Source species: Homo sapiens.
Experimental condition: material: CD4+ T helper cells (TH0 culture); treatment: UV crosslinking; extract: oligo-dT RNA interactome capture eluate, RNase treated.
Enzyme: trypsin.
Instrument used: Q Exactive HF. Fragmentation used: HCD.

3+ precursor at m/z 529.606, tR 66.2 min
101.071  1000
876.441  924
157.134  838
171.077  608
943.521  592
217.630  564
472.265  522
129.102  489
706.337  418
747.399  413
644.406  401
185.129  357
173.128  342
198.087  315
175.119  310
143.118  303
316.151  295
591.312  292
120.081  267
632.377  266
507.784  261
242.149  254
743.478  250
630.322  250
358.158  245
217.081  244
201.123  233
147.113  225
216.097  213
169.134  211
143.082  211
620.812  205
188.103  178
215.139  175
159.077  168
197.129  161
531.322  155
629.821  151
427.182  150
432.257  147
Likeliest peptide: (cam)-ASLEDAPVDDLTRK
Reliability: medium
Next best: nothing close
Neutral mass: 1585.796 Da
Fragment matches:
101.07 a1
129.10 y1-H2O
147.11 y1
188.10 a2
198.09 b2-H2O
216.10 b2
427.18 internal PVDD
472.27 y8++
507.78 y9++
620.81 y11-H2O++
629.82 y11++
632.38 y5
747.40 y6
943.52 y8